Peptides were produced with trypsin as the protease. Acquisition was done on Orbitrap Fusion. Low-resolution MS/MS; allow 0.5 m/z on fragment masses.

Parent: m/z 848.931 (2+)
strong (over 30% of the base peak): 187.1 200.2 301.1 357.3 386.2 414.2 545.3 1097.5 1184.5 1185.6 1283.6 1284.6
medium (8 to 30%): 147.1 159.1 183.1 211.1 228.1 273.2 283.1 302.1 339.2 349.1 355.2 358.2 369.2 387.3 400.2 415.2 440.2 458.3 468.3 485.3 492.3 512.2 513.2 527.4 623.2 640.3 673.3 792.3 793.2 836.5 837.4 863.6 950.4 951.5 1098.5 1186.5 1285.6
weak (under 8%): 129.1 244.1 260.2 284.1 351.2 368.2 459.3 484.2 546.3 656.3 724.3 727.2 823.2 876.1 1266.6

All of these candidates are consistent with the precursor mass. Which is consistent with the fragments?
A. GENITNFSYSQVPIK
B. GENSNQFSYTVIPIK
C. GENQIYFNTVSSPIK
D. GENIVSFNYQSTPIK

It's D: GENIVSFNYQSTPIK. Compare the matched b and y ions: 8 for A, 5 for B, 5 for C and 15 for D.

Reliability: 99%
Matched peaks: 129.1 = y1-H2O, 147.1 = y1, 159.1 = a2, 187.1 = b2, 260.2 = y2, 273.2 = a3, 283.1 = b3-H2O, 301.1 = b3, 339.2 = y3-H2O, 357.3 = y3, 358.2 = y3 isotope, 386.2 = a4, 414.2 = b4, 415.2 = b4 isotope, 440.2 = y4-H2O, 458.3 = y4, 459.3 = y4 isotope, 485.3 = a5, 513.2 = b5, 527.4 = y5-H2O, 545.3 = y5, 546.3 = y5 isotope, 656.3 = y6-NH3, 673.3 = y6, 836.5 = y7, 837.4 = y7 isotope, 950.4 = y8, 951.5 = y8 isotope, 1097.5 = y9, 1098.5 = y9 isotope, 1184.5 = y10, 1185.6 = y10 isotope, 1266.6 = y11-NH3, 1283.6 = y11, 1284.6 = y11 isotope